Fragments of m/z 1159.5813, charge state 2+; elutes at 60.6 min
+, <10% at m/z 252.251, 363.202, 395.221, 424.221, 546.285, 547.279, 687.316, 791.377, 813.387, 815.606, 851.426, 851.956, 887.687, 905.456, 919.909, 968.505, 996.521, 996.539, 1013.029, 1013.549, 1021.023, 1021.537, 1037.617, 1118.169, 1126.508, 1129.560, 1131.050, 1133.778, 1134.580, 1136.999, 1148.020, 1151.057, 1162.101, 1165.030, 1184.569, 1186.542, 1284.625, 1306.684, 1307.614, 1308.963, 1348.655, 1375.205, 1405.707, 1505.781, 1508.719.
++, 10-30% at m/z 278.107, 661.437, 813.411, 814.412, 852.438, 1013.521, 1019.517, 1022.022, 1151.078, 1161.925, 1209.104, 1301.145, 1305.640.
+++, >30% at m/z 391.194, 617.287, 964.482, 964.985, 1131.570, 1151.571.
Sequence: [Carbamidomethyl]-GYLPEPVTVTWNSGTLTNGVR
Match probability: 0.40
Precursor neutral mass: 2317.148 Da
Annotation: y5 = 546.285; y12 = 1305.640; y14 = 1505.781; y16^2 = 851.426; y18^2 = 964.482; y19^2 = 1021.023; b2 = 278.107; b3 = 391.194; b5 = 617.287; b7 = 813.411; b9 = 1013.521; a3 = 363.202; precursor-NH3^2 = 1151.078; y18^2+i = 964.985

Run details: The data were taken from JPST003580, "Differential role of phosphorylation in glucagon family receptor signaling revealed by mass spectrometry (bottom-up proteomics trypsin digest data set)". The origin of the sample is Homo sapiens. Sample conditions: strain: FreeStyle 293-F; material: cells; treatment: GIP (1-42); dose: 1 µM; time: 10 min. The protease here was trypsin.